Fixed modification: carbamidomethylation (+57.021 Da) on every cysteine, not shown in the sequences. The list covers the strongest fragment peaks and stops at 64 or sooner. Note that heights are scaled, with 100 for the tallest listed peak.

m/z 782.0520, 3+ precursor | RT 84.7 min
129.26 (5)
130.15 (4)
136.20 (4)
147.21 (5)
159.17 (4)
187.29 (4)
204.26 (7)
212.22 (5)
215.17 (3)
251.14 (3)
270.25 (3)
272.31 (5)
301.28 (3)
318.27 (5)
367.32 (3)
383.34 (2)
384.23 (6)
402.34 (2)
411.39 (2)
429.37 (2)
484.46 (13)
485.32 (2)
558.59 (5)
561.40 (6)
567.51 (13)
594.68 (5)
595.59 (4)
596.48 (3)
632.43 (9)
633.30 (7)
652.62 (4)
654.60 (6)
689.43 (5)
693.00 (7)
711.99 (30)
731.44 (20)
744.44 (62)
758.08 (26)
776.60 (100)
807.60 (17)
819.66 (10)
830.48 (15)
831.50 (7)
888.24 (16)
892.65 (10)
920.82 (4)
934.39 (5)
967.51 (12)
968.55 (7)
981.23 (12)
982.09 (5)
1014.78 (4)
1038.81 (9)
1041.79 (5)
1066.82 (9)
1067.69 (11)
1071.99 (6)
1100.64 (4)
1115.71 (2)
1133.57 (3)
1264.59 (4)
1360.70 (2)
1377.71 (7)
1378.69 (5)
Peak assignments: 147.21 -> y1 | 204.26 -> y2 | 318.27 -> y3 | 561.40 -> y5 | 632.43 -> y6 | 731.44 -> y7 | 830.48 -> y8 | 967.51 -> y9 | 484.46 -> y9²⁺ | 819.66 -> y15²⁺ | 888.24 -> y16²⁺ | 981.23 -> y17²⁺ | 1038.81 -> y18²⁺ | 1066.82 -> y19²⁺ | 711.99 -> y19³⁺ | 744.44 -> y20³⁺ | 212.22 -> b2 | 384.23 -> b4 | 411.39 -> b7²⁺ | 934.39 -> b8 | 1133.57 -> b10 | 567.51 -> b10²⁺ | 1264.59 -> b11 | 1377.71 -> b12 | 758.08 -> b13²⁺ | 807.60 -> b14²⁺ | 892.65 -> b16²⁺ | 129.26 -> y1-H2O | 301.28 -> y3-NH3 | 251.14 -> b3-H2O | 1360.70 -> b12-NH3 | 159.17 -> immonium W | 831.50 -> y8 iso1 | 968.55 -> y9 iso1 | 1378.69 -> b12 iso1
Best hit: NPGDWHNLQAMLHVVAGWNGK
Confidence in the match: 0.99
Elemental formula: C105H154N32O28S; Backbone bonds with an ion: 18 of 20; Neutral mass: 2343.134 Da; Order taken from the database: Q9-A10, G17-W18

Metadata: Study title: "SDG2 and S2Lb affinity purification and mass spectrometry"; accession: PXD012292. Source species: Arabidopsis thaliana. Sample details: material: seedlings; time: 10 days old. Enzyme: trypsin. Spectrometer: Orbitrap Fusion. Low-resolution MS/MS; allow 0.5 m/z on fragment masses.